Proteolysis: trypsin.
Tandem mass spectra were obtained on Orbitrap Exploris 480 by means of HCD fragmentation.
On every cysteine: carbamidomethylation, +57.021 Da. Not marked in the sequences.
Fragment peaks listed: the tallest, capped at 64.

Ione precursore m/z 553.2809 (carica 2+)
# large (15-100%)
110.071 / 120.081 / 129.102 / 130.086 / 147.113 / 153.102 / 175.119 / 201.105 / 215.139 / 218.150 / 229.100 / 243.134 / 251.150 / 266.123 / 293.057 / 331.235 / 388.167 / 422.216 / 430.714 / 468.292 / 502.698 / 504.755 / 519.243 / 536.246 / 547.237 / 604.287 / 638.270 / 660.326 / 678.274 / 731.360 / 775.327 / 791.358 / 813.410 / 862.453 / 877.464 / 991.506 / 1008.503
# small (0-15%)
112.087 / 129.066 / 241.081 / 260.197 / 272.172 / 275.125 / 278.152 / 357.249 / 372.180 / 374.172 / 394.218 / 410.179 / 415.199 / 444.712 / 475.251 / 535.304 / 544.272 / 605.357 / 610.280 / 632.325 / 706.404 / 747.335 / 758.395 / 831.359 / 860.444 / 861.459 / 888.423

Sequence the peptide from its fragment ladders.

The precursor at m/z 553.2809, charge 2+, has a neutral mass of 1104.547 Da.

Take water plus a proton (19.018) as the start and read the y series from the C-terminus:
y1 147.113: +128.095 = K
y2 218.150: +71.037 = A
y3 331.235: +113.085 = L/I
y4 468.292: +137.057 = H
y5 605.357: +137.065 = H
y6 706.404: +101.047 = T
y8 877.464: +171.060 = maybe G + N; order not shown
y9 1008.503: +131.039 = M
From the end of the y ladder to the whole peptide (MH+): 97.05 = P

The b series goes from the N-terminus, and its starting value is a proton (1.007):
b2 229.100: +228.093 = maybe D + L/I, or E + V, or M + P, or N + N; order not shown
b ion 638.270: +409.170 = residues left unassigned
b ion 775.327: +137.057 = H
Interval from the last b ion to the full peptide (MH+ less H2O): 312.22 = a mass that would fit R + R

Together the steps give PM(171.060 Da)THHLAK, with each open stretch written as its mass. L is written for L/I.

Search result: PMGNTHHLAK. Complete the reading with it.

171.060 = GN (calculated 171.064)
Total: 1104.550 Da calculated, 1104.547 Da from the precursor.

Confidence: very strong, 99%
Fragment matches:
y1 +K 147.113
y2 +A 218.150
y3 +L 331.235
y4 +H 468.292
y5 +H 605.357
y6 +T 706.404
y8 +GN 877.464
y9 +M 1008.503
y9^2 504.755
b2 +PM 229.100
b6 638.270
b7 +H 775.327
b7^2 388.167
b8^2 +L 444.712
y1-H2O 129.102
y1-NH3 130.086
y8-NH3 860.444
a2 201.105
a6 610.280
a7 747.335
precursor-H2O^2 544.272
internal-HL 251.150
internal-HH 275.125
internal-GNTH 410.179
immonium H 110.071